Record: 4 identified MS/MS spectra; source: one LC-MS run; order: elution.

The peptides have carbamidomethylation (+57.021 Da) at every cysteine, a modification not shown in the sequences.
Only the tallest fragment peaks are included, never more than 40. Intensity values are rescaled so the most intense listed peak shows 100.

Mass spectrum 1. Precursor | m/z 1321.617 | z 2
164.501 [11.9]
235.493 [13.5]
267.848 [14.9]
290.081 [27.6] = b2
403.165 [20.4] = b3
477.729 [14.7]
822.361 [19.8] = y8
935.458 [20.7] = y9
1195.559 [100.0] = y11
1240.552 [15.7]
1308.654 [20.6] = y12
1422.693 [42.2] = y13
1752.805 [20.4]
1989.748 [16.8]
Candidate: CELSSSVQTDINLPYLTMDSSGPK [strong, 90%]
Elemental formula: C111H180N28O42S2
Bond coverage: 7 of 23
Measured neutral mass: 2641.219 Da

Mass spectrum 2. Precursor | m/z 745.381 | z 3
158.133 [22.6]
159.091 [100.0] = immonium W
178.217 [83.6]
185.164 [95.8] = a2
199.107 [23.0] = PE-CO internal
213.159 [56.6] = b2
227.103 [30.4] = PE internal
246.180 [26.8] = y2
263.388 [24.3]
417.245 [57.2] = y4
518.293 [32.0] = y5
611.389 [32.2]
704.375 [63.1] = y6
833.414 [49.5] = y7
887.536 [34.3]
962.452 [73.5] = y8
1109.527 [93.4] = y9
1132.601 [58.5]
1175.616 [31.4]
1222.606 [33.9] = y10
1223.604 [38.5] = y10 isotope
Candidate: IVASTLSNPELFEEWTGNVK [strong, 90%]
Elemental formula: C101H156N24O33
Bond coverage: 9 of 19
Measured neutral mass: 2233.121 Da

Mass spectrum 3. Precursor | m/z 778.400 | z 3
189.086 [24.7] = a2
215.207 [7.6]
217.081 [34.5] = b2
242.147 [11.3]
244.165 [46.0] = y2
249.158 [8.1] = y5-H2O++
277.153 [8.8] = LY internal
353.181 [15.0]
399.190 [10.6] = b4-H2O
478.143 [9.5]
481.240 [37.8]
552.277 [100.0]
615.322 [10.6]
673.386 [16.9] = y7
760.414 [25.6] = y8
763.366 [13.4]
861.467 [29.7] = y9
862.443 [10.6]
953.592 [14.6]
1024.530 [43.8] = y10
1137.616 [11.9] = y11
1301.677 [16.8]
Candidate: SEVTFSTPALYIYTSGTTGLPK [strong, 90%]
Elemental formula: C107H165N23O35
Bond coverage: 7 of 21
Measured neutral mass: 2332.178 Da

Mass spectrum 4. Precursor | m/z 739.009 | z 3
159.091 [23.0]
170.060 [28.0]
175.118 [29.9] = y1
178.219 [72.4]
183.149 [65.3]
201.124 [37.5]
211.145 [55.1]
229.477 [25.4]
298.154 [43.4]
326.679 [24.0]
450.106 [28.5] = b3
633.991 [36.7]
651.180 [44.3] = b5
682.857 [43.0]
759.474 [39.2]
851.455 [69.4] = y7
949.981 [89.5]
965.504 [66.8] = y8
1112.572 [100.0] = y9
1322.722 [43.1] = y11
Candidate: CCESNLEPLFNGYIETLR [strong, 90%]
Elemental formula: C95H147N25O32S2
Bond coverage: 7 of 17
Measured neutral mass: 2214.005 Da

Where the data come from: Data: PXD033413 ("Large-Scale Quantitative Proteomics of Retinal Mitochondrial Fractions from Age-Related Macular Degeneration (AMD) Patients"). Species: Homo sapiens. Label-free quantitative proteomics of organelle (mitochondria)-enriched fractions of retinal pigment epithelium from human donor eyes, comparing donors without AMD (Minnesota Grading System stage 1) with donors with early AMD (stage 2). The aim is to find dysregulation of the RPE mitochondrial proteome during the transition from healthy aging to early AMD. Recorded for this sample: material: retinal pigment epithelium, organelle-enriched fraction; clinical group: no AMD (Minnesota Grading System stage 1). Protease: trypsin. Spectra were acquired on Orbitrap Fusion Lumos.